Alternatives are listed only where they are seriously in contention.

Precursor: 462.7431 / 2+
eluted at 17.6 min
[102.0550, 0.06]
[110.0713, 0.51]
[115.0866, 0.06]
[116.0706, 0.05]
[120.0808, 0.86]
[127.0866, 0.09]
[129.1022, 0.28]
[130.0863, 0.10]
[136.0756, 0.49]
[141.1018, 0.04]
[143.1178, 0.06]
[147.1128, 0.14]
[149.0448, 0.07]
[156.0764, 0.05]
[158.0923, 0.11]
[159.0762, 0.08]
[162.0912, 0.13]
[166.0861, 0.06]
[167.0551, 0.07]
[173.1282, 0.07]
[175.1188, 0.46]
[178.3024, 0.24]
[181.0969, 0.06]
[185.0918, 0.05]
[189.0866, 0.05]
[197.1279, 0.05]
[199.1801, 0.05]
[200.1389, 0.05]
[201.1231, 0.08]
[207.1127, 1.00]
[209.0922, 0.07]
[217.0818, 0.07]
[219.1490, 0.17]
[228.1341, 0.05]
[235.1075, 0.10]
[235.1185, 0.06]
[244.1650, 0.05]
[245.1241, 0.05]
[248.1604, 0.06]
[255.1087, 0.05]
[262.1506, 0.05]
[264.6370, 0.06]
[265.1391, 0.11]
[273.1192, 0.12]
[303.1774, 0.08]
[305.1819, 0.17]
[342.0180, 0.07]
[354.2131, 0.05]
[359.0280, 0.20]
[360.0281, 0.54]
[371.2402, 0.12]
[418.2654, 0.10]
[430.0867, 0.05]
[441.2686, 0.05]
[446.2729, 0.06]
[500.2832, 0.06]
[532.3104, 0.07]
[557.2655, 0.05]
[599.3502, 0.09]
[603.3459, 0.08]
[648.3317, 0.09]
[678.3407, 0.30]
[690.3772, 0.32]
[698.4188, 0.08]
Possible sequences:
#1 SFSANLGTK (prob. 0.99)
Modifications: none
Calculated monoisotopic mass: 923.4712 Da
Explained intensity: 39%
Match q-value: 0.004
From protein: Uncharacterized protein (O3P69_013675, A0AAW0SPC9)
Residues: 78-86
Organism: Scylla paramamosain
Observed mass: 923.472 Da
Specificity: one end was not made by the enzyme
Fragment assignments: {"imm F": 120.0808, "y1-H2O": 129.1022, "y1-NH3": 130.0863, "y1": 147.1128, "y4-NH3 2+": 201.1231, "a2": 207.1127, "b2": 235.1075, "y2": 248.1604, "int(SAN-H2O)": 255.1087, "int(SAN)": 273.1192, "y3": 305.1819, "y4": 418.2654, "y5": 532.3104, "y6": 603.3459, "y7": 690.3772}

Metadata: The specimen is from Scylla paramamosain. The sample was digested using trypsin. MS/MS on Orbitrap Fusion Lumos, fragmentation by HCD.